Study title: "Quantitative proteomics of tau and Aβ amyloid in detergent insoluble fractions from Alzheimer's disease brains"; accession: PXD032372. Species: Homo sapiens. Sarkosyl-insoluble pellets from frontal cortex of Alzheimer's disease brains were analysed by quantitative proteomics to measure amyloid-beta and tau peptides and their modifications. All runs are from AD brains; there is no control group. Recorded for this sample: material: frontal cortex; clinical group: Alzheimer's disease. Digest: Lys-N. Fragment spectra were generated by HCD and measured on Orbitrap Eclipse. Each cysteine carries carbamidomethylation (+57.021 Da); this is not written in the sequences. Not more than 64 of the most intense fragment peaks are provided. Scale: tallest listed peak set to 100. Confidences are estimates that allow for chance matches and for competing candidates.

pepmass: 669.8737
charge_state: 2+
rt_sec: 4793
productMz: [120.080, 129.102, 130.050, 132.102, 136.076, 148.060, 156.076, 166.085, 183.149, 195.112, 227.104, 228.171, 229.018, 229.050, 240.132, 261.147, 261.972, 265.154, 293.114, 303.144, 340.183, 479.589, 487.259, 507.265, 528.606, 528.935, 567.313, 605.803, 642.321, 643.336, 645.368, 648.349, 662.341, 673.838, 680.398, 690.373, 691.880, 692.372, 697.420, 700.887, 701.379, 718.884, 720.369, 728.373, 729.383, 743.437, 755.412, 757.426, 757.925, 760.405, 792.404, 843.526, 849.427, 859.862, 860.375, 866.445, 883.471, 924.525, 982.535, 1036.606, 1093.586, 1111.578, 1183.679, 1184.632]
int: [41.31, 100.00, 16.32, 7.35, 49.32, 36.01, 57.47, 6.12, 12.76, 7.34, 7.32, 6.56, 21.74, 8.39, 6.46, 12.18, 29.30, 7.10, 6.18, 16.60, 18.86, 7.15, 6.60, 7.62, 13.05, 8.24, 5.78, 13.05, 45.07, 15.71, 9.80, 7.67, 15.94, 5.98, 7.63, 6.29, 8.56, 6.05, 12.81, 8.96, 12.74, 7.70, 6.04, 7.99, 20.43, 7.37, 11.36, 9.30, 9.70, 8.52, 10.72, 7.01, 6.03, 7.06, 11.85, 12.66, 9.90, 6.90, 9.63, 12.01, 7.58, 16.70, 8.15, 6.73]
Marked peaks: {"y1": 156.08, "y2": 303.14, "y5": 642.32, "y6": 755.41, "y7": 883.47, "y8": 982.54, "y9": 1111.58, "b2": 228.17, "b6": 697.42, "b9": 1036.61, "b10": 1183.68, "y7-NH3": 866.45, "y9-H2O": 1093.59, "b3-NH3": 340.18, "b5-NH3": 567.31, "b6-NH3": 680.40, "immonium F": 120.08}
Candidate sequences: {"KVEVQLPELFH": 0.99}
Modified residues: none
Elemental formula: C63H99N15O17
From protein: Voltage-gated potassium channel subunit beta-2 (KCNAB2, Q13303)
Location: 224-234
Organism: Homo sapiens
Order taken from the database: K1-V2, P7-L9